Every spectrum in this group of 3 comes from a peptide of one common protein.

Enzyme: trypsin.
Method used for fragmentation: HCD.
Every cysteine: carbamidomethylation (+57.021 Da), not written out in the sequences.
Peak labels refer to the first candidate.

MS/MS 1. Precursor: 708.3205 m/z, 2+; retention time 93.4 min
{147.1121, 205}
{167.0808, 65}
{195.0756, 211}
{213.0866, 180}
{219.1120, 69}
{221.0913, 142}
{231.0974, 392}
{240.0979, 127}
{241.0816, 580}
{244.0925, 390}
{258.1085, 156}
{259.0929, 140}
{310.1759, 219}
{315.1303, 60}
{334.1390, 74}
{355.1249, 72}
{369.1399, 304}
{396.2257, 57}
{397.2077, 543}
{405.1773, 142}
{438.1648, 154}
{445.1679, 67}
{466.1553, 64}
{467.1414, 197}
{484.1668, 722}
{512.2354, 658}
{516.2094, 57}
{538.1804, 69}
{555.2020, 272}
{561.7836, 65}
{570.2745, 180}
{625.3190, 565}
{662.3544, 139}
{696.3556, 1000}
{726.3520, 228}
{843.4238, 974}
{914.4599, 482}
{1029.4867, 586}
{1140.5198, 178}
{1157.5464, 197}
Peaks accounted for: y1 at 147.11, y2 at 310.18, y3 at 397.21, y4 at 512.24, y5 at 625.32, y6 at 696.36, y7 at 843.42, y8 at 914.46, y9 at 1029.49, y10 at 1157.55, b2 at 259.09, y10-NH3 at 1140.52, y10-H2O(2+) at 570.27, b2-H2O at 241.08, b3-H2O at 369.14, b4-H2O at 484.17, b5-H2O at 555.20, a2 at 231.10, AF internal at 219.11, EQ-H2O internal at 240.10, QD internal at 244.09, EQ internal at 258.11, QDA internal at 315.13, DAF internal at 334.14, DAFA internal at 405.18
Likeliest peptide: EEQDAFAIDSYK, probability 0.99

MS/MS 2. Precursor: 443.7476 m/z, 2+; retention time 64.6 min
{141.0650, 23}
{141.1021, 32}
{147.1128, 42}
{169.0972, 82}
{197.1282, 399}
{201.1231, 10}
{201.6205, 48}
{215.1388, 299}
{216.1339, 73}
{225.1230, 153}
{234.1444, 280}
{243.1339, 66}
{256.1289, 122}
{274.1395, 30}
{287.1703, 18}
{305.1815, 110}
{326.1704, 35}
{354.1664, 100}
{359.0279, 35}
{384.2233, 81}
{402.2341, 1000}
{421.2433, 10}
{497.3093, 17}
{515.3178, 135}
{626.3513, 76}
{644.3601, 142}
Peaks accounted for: y1 at 147.11, y2 at 234.14, y3 at 305.18, y4 at 402.23, y4(2+) at 201.62, y5 at 515.32, y6 at 644.36, b2 at 243.13, y2-H2O at 216.13, y3-H2O at 287.17, y4-H2O at 384.22, y5-H2O at 497.31, y6-H2O at 626.35, b2-H2O at 225.12, b3-H2O at 354.17, a2 at 215.14, PA-CO internal at 141.10, PA internal at 169.10, PAS internal at 256.13
Likeliest peptide: ELEIPASK, probability 0.99

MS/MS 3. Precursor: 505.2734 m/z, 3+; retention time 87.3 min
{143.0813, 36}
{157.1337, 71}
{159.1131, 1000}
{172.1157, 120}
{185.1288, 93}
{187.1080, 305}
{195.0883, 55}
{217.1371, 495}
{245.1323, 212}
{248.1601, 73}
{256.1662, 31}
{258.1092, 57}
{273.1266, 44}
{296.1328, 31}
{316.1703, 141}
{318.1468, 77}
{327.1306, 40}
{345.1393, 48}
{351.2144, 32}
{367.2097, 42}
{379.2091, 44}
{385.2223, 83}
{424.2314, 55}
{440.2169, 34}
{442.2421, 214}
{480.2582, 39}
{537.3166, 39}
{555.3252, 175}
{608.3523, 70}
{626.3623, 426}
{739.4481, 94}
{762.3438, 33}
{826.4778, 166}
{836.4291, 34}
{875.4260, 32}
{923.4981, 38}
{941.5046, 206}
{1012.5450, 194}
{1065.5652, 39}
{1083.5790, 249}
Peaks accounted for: y2 at 248.16, y3 at 385.22, y4 at 442.24, y5 at 555.33, y6 at 626.36, y7 at 739.45, y8 at 826.48, y9 at 941.50, y10 at 1012.55, y11 at 1083.58, b2 at 187.11, b3 at 318.15, y3-H2O at 367.21, y4-H2O at 424.23, y5-H2O at 537.32, y6-H2O at 608.35, y9-H2O at 923.50, y11-H2O at 1065.57, a2 at 159.11, AA internal at 143.08, LA-CO internal at 157.13, LA internal at 185.13, GH internal at 195.09, ML-CO internal at 217.14, ML internal at 245.13, LAA internal at 256.17, AAD internal at 258.11, GHT internal at 296.13, MLA internal at 316.17, AADS internal at 345.14, ALGH internal at 379.21
Likeliest peptide: SVMLAADSIALGHTK, probability 0.99

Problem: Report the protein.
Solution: Acetyl-CoA acetyltransferase (B9G79_08670, A0A1Z3N832, Bdellovibrio bacteriovorus).

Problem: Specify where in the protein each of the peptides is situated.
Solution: SVMLAADSIALGHTK (94-108), EEQDAFAIDSYK (173-184), ELEIPASK (328-335).

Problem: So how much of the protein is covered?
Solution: The protein has 391 residues and they cover 35 of them (9%).